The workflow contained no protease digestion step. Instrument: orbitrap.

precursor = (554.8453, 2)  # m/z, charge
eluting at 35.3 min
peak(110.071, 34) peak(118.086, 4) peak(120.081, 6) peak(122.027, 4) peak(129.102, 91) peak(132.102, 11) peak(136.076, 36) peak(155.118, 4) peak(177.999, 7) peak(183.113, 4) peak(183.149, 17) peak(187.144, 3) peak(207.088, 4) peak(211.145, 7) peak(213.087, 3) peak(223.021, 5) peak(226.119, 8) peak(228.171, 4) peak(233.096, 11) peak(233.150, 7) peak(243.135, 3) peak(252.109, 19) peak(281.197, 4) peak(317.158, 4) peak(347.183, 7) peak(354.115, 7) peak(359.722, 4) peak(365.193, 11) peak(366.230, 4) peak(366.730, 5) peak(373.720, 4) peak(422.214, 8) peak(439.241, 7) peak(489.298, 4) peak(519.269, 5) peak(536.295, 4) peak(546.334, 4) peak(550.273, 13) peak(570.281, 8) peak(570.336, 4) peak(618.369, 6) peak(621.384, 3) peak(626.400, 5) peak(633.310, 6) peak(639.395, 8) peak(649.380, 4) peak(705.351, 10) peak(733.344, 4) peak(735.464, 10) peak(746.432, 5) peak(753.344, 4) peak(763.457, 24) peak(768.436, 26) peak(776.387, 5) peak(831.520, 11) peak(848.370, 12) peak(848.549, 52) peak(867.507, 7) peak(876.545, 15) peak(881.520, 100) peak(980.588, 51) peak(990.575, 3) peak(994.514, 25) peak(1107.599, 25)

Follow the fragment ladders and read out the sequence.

Precursor neutral mass is 1107.676 Da (m/z 554.8453, charge state 2+).

y series, C-terminal end first, starting from the mass of water plus a proton (19.018):
y1 132.102: +113.084 = L/I
y2 233.150: +101.048 = T
y? 639.395: +406.245 = a gap of unknown composition
y? 768.436: +129.041 = E
y? 881.520: +113.084 = L/I
y? 980.588: +99.068 = V
MH+ exceeds the last y ion by 128.10, corresponding to K

In the b series, reading runs from the N-terminus and begins at a proton (1.007):
b2 228.171: +227.164 = a gap that may be K + V (this step gives no order)
b? 626.400: +398.229 = a gap of unknown composition
b? 763.457: +137.057 = H
b? 876.545: +113.088 = L/I
Gap between the last b ion and the whole peptide (MH+, less water): 214.13 = a gap that may be L/I + T (this step gives no order)

b 626.400 plus y 639.395 differs from the neutral mass plus two protons by 156.10 = R

The peptide comes out as KVLERHITL, calculated mass 1107.676 Da. These steps cannot tell L from I.

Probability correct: 0.99
Ion assignments: 110.07 (Imm-H) | 132.10 (y1) | 211.15 (b2-NH3) | 228.17 (b2) | 233.15 (y2) | 373.72 (b6-NH3²⁺) | 489.30 (b8²⁺) | 536.30 (int(LERH)) | 546.33 (parent-NH3²⁺) | 621.38 (y5-H2O) | 626.40 (b5) | 639.40 (y5) | 735.46 (a6) | 746.43 (b6-NH3) | 763.46 (b6) | 768.44 (y6) | 848.55 (a7) | 876.55 (b7) | 881.52 (y7) | 980.59 (y8)